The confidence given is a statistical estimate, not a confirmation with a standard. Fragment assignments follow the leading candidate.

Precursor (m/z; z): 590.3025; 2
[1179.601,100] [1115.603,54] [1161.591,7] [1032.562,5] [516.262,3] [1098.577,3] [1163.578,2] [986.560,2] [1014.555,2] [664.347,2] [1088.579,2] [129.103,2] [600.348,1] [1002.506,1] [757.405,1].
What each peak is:
664.347	y5+
516.262	b4+
757.405	b6+ +IQ
1014.555	b8+ +TR
600.348	y5-CH4SO+
986.560	a8+
1179.601	parent+
Ranking:
1. RMIDIQTRM(ox) (prob. 90%)
Elemental formula: C47H86N16O15S2 | Intensity explained: 60% | Bond coverage: 3 of 8 | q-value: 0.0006 | Taxon: Homo sapiens | Order not fixed by the main ion series: R1-D4, I5-Q6, T7-R8

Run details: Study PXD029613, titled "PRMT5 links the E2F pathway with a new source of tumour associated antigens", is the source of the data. Material from Homo sapiens was analysed. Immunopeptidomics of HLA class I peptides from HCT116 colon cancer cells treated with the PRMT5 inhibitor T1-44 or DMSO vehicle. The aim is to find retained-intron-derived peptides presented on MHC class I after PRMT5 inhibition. Recorded for this sample: strain: HCT116; material: colon cancer cells. The samples were not digested with a protease. Tandem mass spectra were obtained on Orbitrap Fusion Lumos.